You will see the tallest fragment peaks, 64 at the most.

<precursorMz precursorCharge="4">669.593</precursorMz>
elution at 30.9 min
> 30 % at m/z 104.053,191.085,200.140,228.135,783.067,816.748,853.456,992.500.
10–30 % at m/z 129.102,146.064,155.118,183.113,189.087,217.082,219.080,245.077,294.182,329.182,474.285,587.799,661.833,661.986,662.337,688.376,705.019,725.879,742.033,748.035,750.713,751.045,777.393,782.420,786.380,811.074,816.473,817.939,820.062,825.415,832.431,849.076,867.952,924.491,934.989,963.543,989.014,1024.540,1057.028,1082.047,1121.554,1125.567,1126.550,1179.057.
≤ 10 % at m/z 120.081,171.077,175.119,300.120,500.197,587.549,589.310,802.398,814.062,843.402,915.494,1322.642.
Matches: {"NITPSDAELANKENNTFKVDWIR": "firm, 99%"}
Elemental formula: C117H183N33O39 | Theoretical neutral mass: 2674.3351 Da | Bonds covered: 16 of 22 | Source protein: Beta-agarase (Celly_0445, F0R9F8) | Position in protein: 299-321 | Measured neutral mass: 2674.343 Da
Peaks accounted for: [(120.081, "F immonium"), (175.119, "y1"), (200.140, "a2"), (228.135, "b2"), (300.120, "int. PSD"), (329.182, "b3"), (474.285, "y3"), (500.197, "int. PSDAE"), (587.549, "y20^4"), (587.799, "y20^4+i"), (589.310, "y4"), (688.376, "y5"), (750.713, "y19^3"), (751.045, "y19^3+i"), (783.067, "y20^3"), (816.473, "y6"), (816.748, "y21^3"), (832.431, "y13^2"), (867.952, "y14^2"), (915.494, "y15-H2O^2"), (924.491, "y15^2"), (963.543, "y7"), (989.014, "y16^2"), (1024.540, "y17^2"), (1082.047, "y18^2"), (1125.567, "y19^2"), (1126.550, "b11")]

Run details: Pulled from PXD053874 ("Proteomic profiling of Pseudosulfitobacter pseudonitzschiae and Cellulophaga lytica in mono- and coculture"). The study's record names Cellulophaga lytica and Pseudosulfitobacter pseudonitzschiae. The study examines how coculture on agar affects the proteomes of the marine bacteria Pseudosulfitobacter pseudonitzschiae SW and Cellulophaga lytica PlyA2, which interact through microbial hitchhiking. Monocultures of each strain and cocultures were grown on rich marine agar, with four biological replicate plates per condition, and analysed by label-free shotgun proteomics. Sample details: material: cells from agar colonies; medium: RMAR agar (1.2% agar). The protease used was trypsin. MS/MS on Orbitrap Exploris 480, fragmentation by HCD.